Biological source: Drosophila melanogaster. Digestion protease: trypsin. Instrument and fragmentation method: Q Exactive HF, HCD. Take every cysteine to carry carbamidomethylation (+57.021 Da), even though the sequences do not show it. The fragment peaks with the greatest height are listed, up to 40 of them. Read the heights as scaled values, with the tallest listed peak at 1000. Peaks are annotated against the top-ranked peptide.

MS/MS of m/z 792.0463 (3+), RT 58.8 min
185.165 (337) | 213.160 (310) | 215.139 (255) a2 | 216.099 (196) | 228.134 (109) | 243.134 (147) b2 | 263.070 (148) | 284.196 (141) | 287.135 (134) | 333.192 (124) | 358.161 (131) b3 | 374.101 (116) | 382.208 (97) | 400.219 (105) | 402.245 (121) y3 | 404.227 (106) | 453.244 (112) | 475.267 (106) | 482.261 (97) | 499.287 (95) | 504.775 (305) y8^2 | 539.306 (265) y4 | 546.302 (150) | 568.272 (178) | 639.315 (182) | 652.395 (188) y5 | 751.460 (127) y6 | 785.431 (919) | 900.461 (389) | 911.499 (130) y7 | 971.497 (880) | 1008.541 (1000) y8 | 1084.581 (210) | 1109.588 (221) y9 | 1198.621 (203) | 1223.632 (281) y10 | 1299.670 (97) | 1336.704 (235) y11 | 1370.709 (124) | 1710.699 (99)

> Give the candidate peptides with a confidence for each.
* IEDM[Oxidation]ADM[Oxidation]TVLNTPCVLHNLR, probability 99%

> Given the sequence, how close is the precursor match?
+1.8 ppm, based on a calculated m/z of 792.0448.